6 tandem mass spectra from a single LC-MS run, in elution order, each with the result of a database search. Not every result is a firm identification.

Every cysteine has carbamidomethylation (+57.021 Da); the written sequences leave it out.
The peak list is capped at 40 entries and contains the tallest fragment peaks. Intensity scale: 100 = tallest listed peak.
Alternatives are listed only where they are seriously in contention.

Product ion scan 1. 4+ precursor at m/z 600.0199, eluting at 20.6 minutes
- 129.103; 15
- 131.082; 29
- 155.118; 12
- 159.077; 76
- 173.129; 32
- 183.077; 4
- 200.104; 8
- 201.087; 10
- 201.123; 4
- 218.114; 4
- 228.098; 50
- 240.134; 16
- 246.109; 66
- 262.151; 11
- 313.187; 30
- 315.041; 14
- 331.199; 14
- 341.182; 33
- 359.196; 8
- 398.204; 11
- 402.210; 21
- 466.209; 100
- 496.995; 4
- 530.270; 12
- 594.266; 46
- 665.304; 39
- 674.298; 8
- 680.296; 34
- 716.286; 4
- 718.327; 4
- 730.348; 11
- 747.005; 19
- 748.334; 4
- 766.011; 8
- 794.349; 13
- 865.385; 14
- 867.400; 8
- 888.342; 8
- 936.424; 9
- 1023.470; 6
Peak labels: 131.082 = a(2) | 159.077 = b(2) | 173.129 = int SL-CO | 183.077 = int AE-H2O | 200.104 = int AQ | 201.087 = int AE | 201.123 = int SL | 218.114 = a(3) | 228.098 = b(3)-H2O | 246.109 = b(3) | 262.151 = y(2) | 331.199 = a(4) | 341.182 = b(4)-H2O | 359.196 = b(4) | 398.204 = b(5)-H2O | 402.210 = y(4)-CH4SO | 466.209 = y(4) | 530.270 = y(5)-CH4SO | 594.266 = y(5) | 665.304 = y(6) | 680.296 = y(21)^3 | 730.348 = y(7)-CH4SO | 747.005 = y(23)^3 | 748.334 = y(15)^2 | 766.011 = y(24)^3 | 794.349 = y(7) | 865.385 = y(8) | 936.424 = y(9)
Ranked matches:
1. TGSLGGGEDKGDGDKSAAEAQGM[+15.9949]SR	99%
Species: Homo sapiens

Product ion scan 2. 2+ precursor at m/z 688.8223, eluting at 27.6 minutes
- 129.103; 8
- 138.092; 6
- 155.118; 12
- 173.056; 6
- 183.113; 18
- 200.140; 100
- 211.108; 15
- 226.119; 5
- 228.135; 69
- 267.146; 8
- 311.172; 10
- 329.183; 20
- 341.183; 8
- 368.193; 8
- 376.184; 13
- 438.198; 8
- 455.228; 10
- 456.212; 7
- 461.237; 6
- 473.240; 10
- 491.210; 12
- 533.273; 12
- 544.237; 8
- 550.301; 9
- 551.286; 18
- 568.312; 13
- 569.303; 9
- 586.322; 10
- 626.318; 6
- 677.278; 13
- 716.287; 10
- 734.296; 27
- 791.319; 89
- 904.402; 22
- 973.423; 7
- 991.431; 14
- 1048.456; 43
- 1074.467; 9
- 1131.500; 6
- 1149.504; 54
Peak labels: 173.056 = y(2)-H2O | 200.140 = a(2) | 211.108 = b(2)-NH3 | 228.135 = b(2) | 311.172 = b(3)-H2O | 329.183 = b(3) | 368.193 = b(4)-H2O | 376.184 = y(4) | 455.228 = b(5)-H2O | 456.212 = b(5)-NH3 | 473.240 = b(5) | 491.210 = y(5) | 568.312 = b(6)-H2O | 586.322 = b(6) | 626.318 = b(7)-NH3 | 677.278 = y(7) | 716.287 = y(8)-H2O | 734.296 = y(8) | 791.319 = y(9) | 904.402 = y(10) | 973.423 = y(11)-H2O | 991.431 = y(11) | 1048.456 = y(12) | 1131.500 = y(13)-H2O | 1149.504 = y(13)
Ranked matches:
1. NLTGSLGGGEDKGDG	90%
Species: Homo sapiens

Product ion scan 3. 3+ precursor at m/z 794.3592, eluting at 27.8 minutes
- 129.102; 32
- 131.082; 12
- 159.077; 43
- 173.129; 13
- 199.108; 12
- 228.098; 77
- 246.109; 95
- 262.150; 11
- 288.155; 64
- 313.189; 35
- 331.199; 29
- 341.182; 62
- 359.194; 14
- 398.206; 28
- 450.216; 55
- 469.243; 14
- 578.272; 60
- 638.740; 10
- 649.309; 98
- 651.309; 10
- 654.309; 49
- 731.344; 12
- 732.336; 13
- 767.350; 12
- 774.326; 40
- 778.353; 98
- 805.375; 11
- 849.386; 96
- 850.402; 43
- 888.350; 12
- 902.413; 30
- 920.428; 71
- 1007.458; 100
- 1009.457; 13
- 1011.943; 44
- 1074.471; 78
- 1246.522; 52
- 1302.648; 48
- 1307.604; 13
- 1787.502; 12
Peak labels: 131.082 = a(2) | 159.077 = b(2) | 228.098 = b(3)-H2O | 246.109 = b(3) | 262.150 = y(2) | 331.199 = a(4) | 341.182 = b(4)-H2O | 359.194 = b(4) | 398.206 = b(5)-H2O | 450.216 = y(4) | 578.272 = y(5) | 649.309 = y(6) | 654.309 = y(13)^2 | 774.326 = b(9) | 778.353 = y(7) | 849.386 = y(8) | 902.413 = b(10) | 920.428 = y(9) | 1007.458 = y(10) | 1011.943 = y(21)^2 | 1074.471 = b(12) | 1246.522 = b(14) | 1307.604 = y(13)
Ranked matches:
1. TGSLGGGEDKGDGDKSAAEAQGMSR	99%
Species: Homo sapiens

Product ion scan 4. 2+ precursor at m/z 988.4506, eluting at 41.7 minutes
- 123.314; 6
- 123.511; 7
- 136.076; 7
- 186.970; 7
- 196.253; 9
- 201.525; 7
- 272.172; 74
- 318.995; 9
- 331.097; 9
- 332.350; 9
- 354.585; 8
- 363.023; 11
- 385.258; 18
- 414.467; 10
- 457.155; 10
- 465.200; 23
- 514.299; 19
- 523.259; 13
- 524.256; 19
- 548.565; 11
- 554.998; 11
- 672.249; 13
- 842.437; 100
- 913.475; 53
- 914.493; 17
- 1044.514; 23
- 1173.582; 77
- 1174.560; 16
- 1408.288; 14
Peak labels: 272.172 = y(2) | 385.258 = y(3) | 457.155 = b(4)-H2O | 514.299 = y(4) | 672.249 = b(6)-H2O | 842.437 = y(8) | 913.475 = y(9) | 1044.514 = y(10)
Ranked matches:
1. ETDESQIQ[+0.9840]MAGGDVELPR	80%
2. ETDESQ[+0.9840]IQMAGGDVELPR	5%
These differ only in where the modification sits.
Species: Homo sapiens

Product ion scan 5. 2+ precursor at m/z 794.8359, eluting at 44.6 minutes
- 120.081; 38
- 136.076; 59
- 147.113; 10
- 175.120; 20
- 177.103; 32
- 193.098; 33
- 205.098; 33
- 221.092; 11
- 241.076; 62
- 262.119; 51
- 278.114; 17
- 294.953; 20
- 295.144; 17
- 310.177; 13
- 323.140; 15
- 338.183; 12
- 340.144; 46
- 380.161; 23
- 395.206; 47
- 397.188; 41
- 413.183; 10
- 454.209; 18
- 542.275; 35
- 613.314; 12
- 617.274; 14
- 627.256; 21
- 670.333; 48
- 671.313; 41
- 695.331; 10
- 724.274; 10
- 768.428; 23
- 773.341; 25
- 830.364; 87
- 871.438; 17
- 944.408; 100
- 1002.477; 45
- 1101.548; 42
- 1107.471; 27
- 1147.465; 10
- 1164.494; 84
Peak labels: 120.081 = imm. F | 136.076 = imm. Y | 175.120 = y(1) | 177.103 = a(2) | 193.098 = int GY-CO | 205.098 = b(2) | 221.092 = int GY | 278.114 = int YN | 338.183 = y(2) | 395.206 = y(3) | 542.275 = y(4) | 613.314 = y(5) | 670.333 = y(6) | 830.364 = y(7) | 1147.465 = y(10)-NH3 | 1164.494 = y(10)
Ranked matches:
1. FGYGYNGCGAFGYR	90%
Species: Homo sapiens

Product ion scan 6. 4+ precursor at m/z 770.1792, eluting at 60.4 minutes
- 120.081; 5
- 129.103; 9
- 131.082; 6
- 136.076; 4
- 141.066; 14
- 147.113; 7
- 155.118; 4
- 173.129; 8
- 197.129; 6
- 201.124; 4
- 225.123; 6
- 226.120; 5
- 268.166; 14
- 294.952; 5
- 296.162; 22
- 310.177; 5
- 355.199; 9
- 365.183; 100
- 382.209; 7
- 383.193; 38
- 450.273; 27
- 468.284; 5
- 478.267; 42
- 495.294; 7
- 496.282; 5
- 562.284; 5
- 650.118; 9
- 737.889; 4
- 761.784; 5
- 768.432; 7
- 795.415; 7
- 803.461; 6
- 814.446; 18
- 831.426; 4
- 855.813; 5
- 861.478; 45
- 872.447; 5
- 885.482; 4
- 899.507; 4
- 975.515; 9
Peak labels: 129.103 = y(1)-H2O | 147.113 = y(1) | 173.129 = int SL-CO | 197.129 = a(2) | 201.124 = int SL | 225.123 = b(2) | 268.166 = a(3) | 296.162 = b(3) | 355.199 = a(4) | 365.183 = b(4)-H2O | 382.209 = int PGLN | 383.193 = b(4) | 468.284 = a(5) | 478.267 = b(5)-H2O | 495.294 = int PGLNL | 496.282 = b(5) | 562.284 = y(5) | 803.461 = y(7) | 861.478 = y(25)^3 | 975.515 = y(9)
Ranked matches:
1. [-17.0265]-QLASLPGLNLGSLKDKAQATLGDLKQSAEK	90%
Species: Homo sapiens

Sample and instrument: Species of origin: Homo sapiens. Tandem mass spectra were obtained by HCD.